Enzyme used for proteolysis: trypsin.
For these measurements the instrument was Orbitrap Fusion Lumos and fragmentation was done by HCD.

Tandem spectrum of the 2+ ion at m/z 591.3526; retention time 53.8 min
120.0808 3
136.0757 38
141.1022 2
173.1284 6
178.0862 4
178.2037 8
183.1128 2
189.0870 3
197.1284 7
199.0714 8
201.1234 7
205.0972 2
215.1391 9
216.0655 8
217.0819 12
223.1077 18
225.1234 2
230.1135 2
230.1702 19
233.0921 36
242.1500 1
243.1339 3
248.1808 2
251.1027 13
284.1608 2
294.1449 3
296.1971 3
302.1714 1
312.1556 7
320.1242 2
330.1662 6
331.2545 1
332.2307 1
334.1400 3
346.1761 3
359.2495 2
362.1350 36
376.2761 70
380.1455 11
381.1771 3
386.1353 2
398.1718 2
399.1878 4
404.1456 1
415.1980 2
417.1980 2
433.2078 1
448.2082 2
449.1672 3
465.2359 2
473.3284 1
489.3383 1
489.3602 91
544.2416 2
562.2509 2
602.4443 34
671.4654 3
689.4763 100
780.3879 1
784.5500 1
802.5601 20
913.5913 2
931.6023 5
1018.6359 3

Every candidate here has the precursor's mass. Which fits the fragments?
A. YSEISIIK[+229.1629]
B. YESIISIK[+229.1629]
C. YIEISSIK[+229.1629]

A, YSEISIIK[+229.1629]. Count of matched b and y ions: 9 for A, 6 for B and 3 for C.

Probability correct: 0.99
Fragment annotation:
- immonium Y, 136.0757
- IS-CO internal, 173.1284
- IS-H2O internal, 183.1128
- SE-CO internal, 189.0870
- SE-H2O internal, 199.0714
- IS internal, 201.1234
- EI-CO internal, 215.1391
- SE internal, 217.0819
- a2, 223.1077
- EI-H2O internal, 225.1234
- cleaved tag, 230.1702
- b2-H2O, 233.0921
- EI internal, 243.1339
- b2, 251.1027
- SEI-H2O internal, 312.1556
- SEI internal, 330.1662
- y1-NH3, 359.2495
- b3-H2O, 362.1350
- y1, 376.2761
- b3, 380.1455
- SEIS internal, 417.1980
- y2, 489.3602
- b5-H2O, 562.2509
- y3, 602.4443
- y4-H2O, 671.4654
- y4, 689.4763
- y5-H2O, 784.5500
- y5, 802.5601
- y6-H2O, 913.5913
- y6, 931.6023
- y7, 1018.6359